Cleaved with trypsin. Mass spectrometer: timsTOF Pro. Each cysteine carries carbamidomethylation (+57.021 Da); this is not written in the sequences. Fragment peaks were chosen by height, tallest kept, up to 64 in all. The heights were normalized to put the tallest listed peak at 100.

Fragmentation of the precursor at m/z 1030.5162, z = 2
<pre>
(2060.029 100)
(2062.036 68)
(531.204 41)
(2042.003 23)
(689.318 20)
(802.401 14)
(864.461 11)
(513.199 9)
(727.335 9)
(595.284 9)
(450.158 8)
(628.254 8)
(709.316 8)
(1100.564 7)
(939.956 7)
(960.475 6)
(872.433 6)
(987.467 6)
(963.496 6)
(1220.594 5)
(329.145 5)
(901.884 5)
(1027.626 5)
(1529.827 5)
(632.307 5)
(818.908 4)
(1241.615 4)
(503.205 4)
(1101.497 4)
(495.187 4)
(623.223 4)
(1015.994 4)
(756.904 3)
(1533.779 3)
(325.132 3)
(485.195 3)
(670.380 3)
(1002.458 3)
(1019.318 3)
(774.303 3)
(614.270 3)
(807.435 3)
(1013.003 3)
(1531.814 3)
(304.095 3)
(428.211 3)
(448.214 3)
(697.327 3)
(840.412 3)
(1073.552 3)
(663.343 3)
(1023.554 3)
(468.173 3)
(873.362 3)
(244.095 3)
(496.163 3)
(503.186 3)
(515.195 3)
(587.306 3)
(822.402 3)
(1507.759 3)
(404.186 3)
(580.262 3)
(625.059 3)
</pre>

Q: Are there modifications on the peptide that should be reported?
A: No modification to report.

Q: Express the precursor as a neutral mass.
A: A neutral mass of 2059.018 Da follows from (m/z − 1.00728) × 2.

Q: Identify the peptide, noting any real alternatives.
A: EGDQTPVLFLSALGEVNDR
Probability correct: 99%
Could also be: none close

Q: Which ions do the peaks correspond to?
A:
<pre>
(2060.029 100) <precursor>
(2062.036 68) <n/a>
(531.204 41) <b5>
(2042.003 23) <n/a>
(689.318 20) <y6>
(802.401 14) <y7>
(864.461 11) <n/a>
(513.199 9) <b5-H2O>
(727.335 9) <b7>
(595.284 9) <n/a>
(450.158 8) <n/a>
(628.254 8) <b6>
(709.316 8) <b7-H2O>
(1100.564 7) <b10>
(939.956 7) <n/a>
(960.475 6) <y9>
(872.433 6) <n/a>
(987.467 6) <b9>
(963.496 6) <n/a>
(1220.594 5) <n/a>
(329.145 5) <int VND>
(901.884 5) <n/a>
(1027.626 5) <n/a>
(1529.827 5) <y14>
(632.307 5) <y5>
(818.908 4) <n/a>
(1241.615 4) <b12-NH3>
(503.205 4) <a5>
(1101.497 4) <n/a>
(495.187 4) <n/a>
(623.223 4) <n/a>
(1015.994 4) <n/a>
(756.904 3) <y14-NH3++>
(1533.779 3) <n/a>
(325.132 3) <n/a>
(485.195 3) <n/a>
(670.380 3) <n/a>
(1002.458 3) <n/a>
(1019.318 3) <n/a>
(774.303 3) <n/a>
(614.270 3) <n/a>
(807.435 3) <y15-NH3++>
(1013.003 3) <n/a>
(1531.814 3) <n/a>
(304.095 3) <n/a>
(428.211 3) <n/a>
(448.214 3) <n/a>
(697.327 3) <n/a>
(840.412 3) <b8>
(1073.552 3) <y10>
(663.343 3) <n/a>
(1023.554 3) <n/a>
(468.173 3) <n/a>
(873.362 3) <n/a>
(244.095 3) <n/a>
(496.163 3) <n/a>
(503.186 3) <n/a>
(515.195 3) <n/a>
(587.306 3) <n/a>
(822.402 3) <b8-H2O>
(1507.759 3) <n/a>
(404.186 3) <y3>
(580.262 3) <n/a>
(625.059 3) <n/a>
</pre>

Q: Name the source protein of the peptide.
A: Two-component response regulator (CCNA_02845, A0A0H3CD88), residues 69 to 87.